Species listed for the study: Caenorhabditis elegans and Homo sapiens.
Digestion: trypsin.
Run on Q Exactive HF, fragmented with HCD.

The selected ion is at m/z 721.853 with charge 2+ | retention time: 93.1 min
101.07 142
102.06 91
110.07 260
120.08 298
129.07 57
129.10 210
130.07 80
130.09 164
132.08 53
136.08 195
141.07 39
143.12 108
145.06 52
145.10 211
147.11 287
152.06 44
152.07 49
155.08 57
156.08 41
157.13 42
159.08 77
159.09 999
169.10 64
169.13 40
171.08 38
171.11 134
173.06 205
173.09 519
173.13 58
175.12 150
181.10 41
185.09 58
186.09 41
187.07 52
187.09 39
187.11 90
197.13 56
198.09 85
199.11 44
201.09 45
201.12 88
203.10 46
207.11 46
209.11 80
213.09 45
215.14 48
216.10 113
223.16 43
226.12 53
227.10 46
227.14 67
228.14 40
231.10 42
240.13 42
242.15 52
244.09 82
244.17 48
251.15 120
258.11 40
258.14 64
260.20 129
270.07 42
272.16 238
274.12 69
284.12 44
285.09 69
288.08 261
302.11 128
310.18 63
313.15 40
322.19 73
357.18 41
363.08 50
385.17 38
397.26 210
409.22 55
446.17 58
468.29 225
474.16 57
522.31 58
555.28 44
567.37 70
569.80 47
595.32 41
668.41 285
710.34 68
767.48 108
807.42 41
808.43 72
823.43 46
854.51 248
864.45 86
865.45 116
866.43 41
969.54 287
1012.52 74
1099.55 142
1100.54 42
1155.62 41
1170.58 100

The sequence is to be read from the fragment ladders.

From precursor m/z 721.853 and charge 2+, the neutral mass comes to 1441.691 Da.

The y ions, taken from the C-terminus, build up from water plus a proton (19.018):
y1 147.11: +128.09 = K
y2 260.20: +113.09 = L/I
y3 397.26: +137.06 = H
y4 468.29: +71.03 = A
y5 567.37: +99.08 = V
y6 668.41: +101.04 = T
y7 767.48: +99.07 = V
y8 854.51: +87.03 = S
y9 969.54: +115.03 = D
y10 1155.62: +186.08 = W
Remainder from the last y ion to MH+: 287.08 = unidentified residues

b ions: N-terminus first, starting mass one proton (1.007):
b2 173.06: +172.05 = perhaps D + G (order unknown)
b3 288.08: +115.02 = D
b4 474.16: +186.08 = W

Partial sequence: [gap 172.05]DWDSVTVAHLK. L = Leu or Ile.

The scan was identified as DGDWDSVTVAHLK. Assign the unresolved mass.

172.05 = DG (calculated 172.048)
Peptide mass: 1441.684 Da (calculated).

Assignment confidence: 99%
Assignments:
m/z 110.07: H immonium
m/z 129.10: y1-H2O
m/z 130.09: y1-NH3
m/z 145.06: a2
m/z 147.11: y1
m/z 159.09: W immonium
m/z 173.06: b2
m/z 260.20: y2
m/z 270.07: b3-H2O
m/z 272.16: internal TVA
m/z 288.08: b3
m/z 322.19: internal AHL
m/z 397.26: y3
m/z 409.22: internal TVAH
m/z 446.17: a4
m/z 468.29: y4
m/z 474.16: b4
m/z 567.37: y5
m/z 569.80: y10-NH3^2
m/z 668.41: y6
m/z 767.48: y7
m/z 854.51: y8
m/z 969.54: y9
m/z 1155.62: y10